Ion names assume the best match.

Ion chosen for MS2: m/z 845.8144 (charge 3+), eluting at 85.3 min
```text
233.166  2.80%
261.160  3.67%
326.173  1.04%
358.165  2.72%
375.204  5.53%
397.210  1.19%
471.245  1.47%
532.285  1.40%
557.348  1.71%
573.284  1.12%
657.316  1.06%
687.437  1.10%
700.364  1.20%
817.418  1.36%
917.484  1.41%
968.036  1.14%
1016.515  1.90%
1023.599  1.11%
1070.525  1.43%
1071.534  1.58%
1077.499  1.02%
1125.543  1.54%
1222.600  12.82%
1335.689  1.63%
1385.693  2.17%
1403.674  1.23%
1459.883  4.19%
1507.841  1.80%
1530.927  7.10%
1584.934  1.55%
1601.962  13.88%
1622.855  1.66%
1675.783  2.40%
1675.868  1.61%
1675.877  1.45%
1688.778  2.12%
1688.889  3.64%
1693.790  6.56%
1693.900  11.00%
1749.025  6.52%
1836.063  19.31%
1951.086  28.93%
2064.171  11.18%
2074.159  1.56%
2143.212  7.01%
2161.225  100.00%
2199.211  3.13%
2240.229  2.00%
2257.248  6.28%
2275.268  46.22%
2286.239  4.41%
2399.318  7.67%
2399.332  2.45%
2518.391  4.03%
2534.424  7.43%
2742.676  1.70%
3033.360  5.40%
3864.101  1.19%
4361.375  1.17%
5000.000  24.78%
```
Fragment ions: 233.166 -> a2, 261.160 -> b2, 326.173 -> internal PLD, 375.204 -> b3, 700.364 -> b6, 1459.883 -> y13, 1530.927 -> y14, 1584.934 -> y15-NH3, 1601.962 -> y15, 1749.025 -> y16, 1836.063 -> y17, 1951.086 -> y18, 2064.171 -> y19, 2143.212 -> y20-H2O, 2161.225 -> y20, 2257.248 -> y21-H2O, 2275.268 -> y21
Candidate peptides:
1. FLNPLDSFAASHVIVLNVGRPIR: high, 90%
PTMs: none; Formula: C117H187N33O30; Matched intensity: 65%; Cleavages seen: 9 of 22; Order not fixed by the main ion series: F1-L2, S11-R23

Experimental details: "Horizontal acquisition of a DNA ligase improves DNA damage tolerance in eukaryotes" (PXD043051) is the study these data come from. Organism: Adineta vaga. Conditions of this sample: material: whole animal soluble protein extract. For digestion, trypsin was used. Run on timsTOF Pro.